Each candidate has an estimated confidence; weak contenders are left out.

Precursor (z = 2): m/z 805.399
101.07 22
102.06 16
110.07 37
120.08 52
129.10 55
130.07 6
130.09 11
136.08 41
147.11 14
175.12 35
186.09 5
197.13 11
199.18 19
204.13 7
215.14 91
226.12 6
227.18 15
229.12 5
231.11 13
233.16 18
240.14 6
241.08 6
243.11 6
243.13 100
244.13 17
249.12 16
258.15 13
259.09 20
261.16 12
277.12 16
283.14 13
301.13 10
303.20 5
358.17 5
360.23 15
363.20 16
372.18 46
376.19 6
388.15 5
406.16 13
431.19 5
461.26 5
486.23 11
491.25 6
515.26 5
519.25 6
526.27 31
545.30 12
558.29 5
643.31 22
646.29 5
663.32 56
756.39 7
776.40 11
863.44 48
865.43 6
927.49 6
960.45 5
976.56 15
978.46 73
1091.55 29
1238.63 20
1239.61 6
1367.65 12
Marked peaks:
y1+: 175.12
y3+: 363.20
y4+: 526.27
y5+: 663.32
y6+: 776.40
y7+: 863.44
y8+: 978.46
y9+: 1091.55
y10+: 1238.63
y11+: 1367.65
b2+: 243.13
b3+: 372.18
b4+: 519.25
y5-NH3+: 646.29
y8-H2O+: 960.45
a2+: 215.14
a4+: 491.25
internal ID: 229.12
internal FI-CO: 233.16
internal EE-H2O: 241.08
internal EF-CO: 249.12
internal EE: 259.09
internal FI: 261.16
internal EF: 277.12
internal HY: 301.13
internal FID: 376.19
internal EEF-H2O: 388.15
internal EEF: 406.16
immonium E: 102.06
immonium H: 110.07
immonium F: 120.08
immonium Y: 136.08
Candidate sequences:
  LEEFIDSIHYSTR [very high, 99%]
Molecular formula: C72H108N18O24 | Cleavages seen: 10 of 12 | Protein match: Cyclin-dependent kinases regulatory subunit (NCU02079, Q7SEY5) | Location: 28-40 | Species: Neurospora crassa

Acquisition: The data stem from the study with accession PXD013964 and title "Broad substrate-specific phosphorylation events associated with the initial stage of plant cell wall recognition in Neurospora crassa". Sample origin: Neurospora crassa. Sample details: strain: FGSC 2489; genotype: wild type; medium: Vogel's salts, pre-grown on 2% sucrose; treatment: cellobiose; dose: 0.5%; time: 2 minute. Protein digestion was performed with trypsin. Instrument for these spectra: Q Exactive.